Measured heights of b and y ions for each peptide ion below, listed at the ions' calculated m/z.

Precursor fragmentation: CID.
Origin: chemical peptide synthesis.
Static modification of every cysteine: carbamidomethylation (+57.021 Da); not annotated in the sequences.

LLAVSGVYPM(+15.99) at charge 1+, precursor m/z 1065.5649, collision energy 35
- 397.281[1%] b4
- 426.169[23%] y3
- 541.334[5%] b6
- 582.259[3%] y5
- 640.403[14%] b7
- 669.291[9%] y6
- 768.360[3%] y7
- 803.466[100%] b8
- 839.397[2%] y8
- 900.519[4%] b9

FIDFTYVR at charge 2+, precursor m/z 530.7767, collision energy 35
- 175.119[9%] y1
- 261.160[2%] b2
- 274.187[5%] y2
- 376.187[45%] b3
- 400.701[4%] y6^2+
- 437.251[13%] y3
- 457.243[2%] y7^2+
- 523.255[6%] b4
- 538.298[27%] y4
- 624.303[7%] b5
- 685.367[100%] y5
- 787.366[3%] b6
- 800.394[3%] y6
- 886.435[5%] b7

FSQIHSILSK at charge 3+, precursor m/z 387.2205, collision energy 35
- 147.113[1%] y1
- 234.145[2%] y2
- 235.108[13%] b2
- 307.158[9%] b5^2+
- 342.706[6%] y6^2+
- 347.229[5%] y3
- 350.674[3%] b6^2+
- 363.166[2%] b3
- 399.248[14%] y7^2+
- 407.216[1%] b7^2+
- 460.313[2%] y4
- 463.277[23%] y8^2+
- 463.758[9%] b8^2+
- 476.250[1%] b4
- 507.274[100%] b9^2+
- 547.345[11%] y5
- 684.404[3%] y6
- 797.488[2%] y7

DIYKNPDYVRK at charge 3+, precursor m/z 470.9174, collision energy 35
- 201.645[3%] y3^2+
- 229.118[7%] b2
- 283.176[19%] y4^2+
- 303.214[2%] y2
- 389.216[8%] y6^2+
- 402.282[5%] y3
- 446.238[3%] y7^2+
- 510.285[10%] y8^2+
- 565.346[11%] y4
- 591.817[100%] y9^2+
- 632.820[3%] b10^2+
- 634.320[3%] b5
- 777.425[4%] y6
- 846.399[5%] b7
- 891.468[3%] y7

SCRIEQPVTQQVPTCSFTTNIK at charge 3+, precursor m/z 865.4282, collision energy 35
- 475.287[1%] y4
- 485.742[1%] b8^2+
- 536.266[1%] b9^2+
- 576.335[3%] y5
- 584.787[26%] y10^2+
- 600.296[3%] b10^2+
- 634.321[4%] y11^2+
- 646.298[4%] b5
- 664.325[20%] b11^2+
- 698.350[1%] y12^2+
- 713.859[100%] b12^2+
- 723.404[2%] y6
- 762.385[3%] b13^2+
- 774.356[14%] b6
- 810.436[4%] y7
- 812.904[5%] y14^2+
- 910.964[12%] y16^2+
- 936.441[2%] b16^2+
- 970.466[9%] y8
- 974.993[2%] y17^2+
- 1009.975[1%] b17^2+
- 1060.499[2%] b18^2+
- 1071.514[4%] y9
- 1111.022[1%] b19^2+
- 1168.567[71%] y10
- 1199.584[2%] b10
- 1224.586[5%] b21^2+
- 1267.635[5%] y11
- 1327.642[2%] b11
- 1395.694[1%] y12
- 1426.711[8%] b12

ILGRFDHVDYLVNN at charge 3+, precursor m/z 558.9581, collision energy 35
- 247.104[7%] y2
- 346.172[1%] y3
- 469.764[2%] b8^2+
- 527.277[2%] b9^2+
- 608.809[4%] b10^2+
- 665.351[38%] b11^2+
- 702.393[1%] b6
- 714.885[100%] b12^2+
- 724.849[4%] y12^2+
- 737.346[1%] y6
- 771.907[79%] b13^2+

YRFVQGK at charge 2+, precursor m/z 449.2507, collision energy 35
- 147.113[10%] y1
- 204.134[35%] y2
- 320.172[16%] b2
- 332.193[10%] y3
- 347.687[3%] b5^2+
- 367.719[7%] y6^2+
- 376.198[2%] b6^2+
- 431.261[14%] y4
- 467.240[8%] b3
- 566.309[53%] b4
- 578.330[26%] y5
- 694.367[100%] b5
- 734.431[10%] y6
- 751.389[48%] b6

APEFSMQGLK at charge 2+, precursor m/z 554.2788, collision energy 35
- 169.097[3%] b2
- 298.140[7%] b3
- 317.218[7%] y3
- 445.277[10%] y4
- 518.760[100%] y9^2+
- 532.240[3%] b5
- 576.317[6%] y5
- 663.281[25%] b6
- 791.339[3%] b7
- 810.418[29%] y7
- 939.460[25%] y8
- 961.445[4%] b9
- 1036.513[1%] y9

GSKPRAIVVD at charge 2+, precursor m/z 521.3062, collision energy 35
- 233.113[8%] y2
- 332.182[2%] y3
- 355.719[5%] b7^2+
- 405.253[29%] b8^2+
- 449.279[5%] y8^2+
- 454.787[100%] b9^2+
- 597.347[1%] b6
- 710.431[14%] b7
- 769.457[27%] y7
- 809.499[32%] b8
- 908.568[3%] b9

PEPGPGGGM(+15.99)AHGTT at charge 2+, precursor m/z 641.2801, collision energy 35
- 227.103[5%] b2
- 415.194[1%] y4
- 451.195[4%] y10^2+
- 502.716[3%] b11^2+
- 528.232[100%] y12^2+
- 531.227[1%] b12^2+
- 581.751[5%] b13^2+
- 592.754[2%] y13^2+
- 633.266[4%] y6
- 747.309[1%] y8
- 901.383[4%] y10
- 1055.458[23%] y12

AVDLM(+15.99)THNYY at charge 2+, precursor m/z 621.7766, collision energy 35
- 182.081[6%] y1
- 286.140[8%] b3
- 345.145[7%] y2
- 399.224[4%] b4
- 449.708[1%] b8^2+
- 459.187[3%] y3
- 531.240[100%] b9^2+
- 536.724[14%] y8^2+
- 546.259[7%] b5
- 586.258[3%] y9^2+
- 596.246[4%] y4
- 647.307[1%] b6
- 697.294[11%] y5
- 784.366[5%] b7
- 844.329[12%] y6
- 898.409[11%] b8
- 957.413[7%] y7
- 1061.472[33%] b9
- 1072.440[38%] y8

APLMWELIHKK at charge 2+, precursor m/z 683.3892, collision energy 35
- 275.208[14%] y2
- 282.181[21%] b3
- 412.267[29%] y3
- 413.222[29%] b4
- 525.351[32%] y4
- 542.802[18%] y8^2+
- 546.289[4%] b9^2+
- 599.301[64%] b5
- 610.336[71%] b10^2+
- 638.435[61%] y5
- 647.871[89%] y10^2+
- 728.344[14%] b6
- 767.477[50%] y6
- 841.428[29%] b7
- 953.557[100%] y7
- 954.512[79%] b8
- 1084.597[50%] y8
- 1091.571[50%] b9
- 1197.681[32%] y9
- 1219.666[43%] b10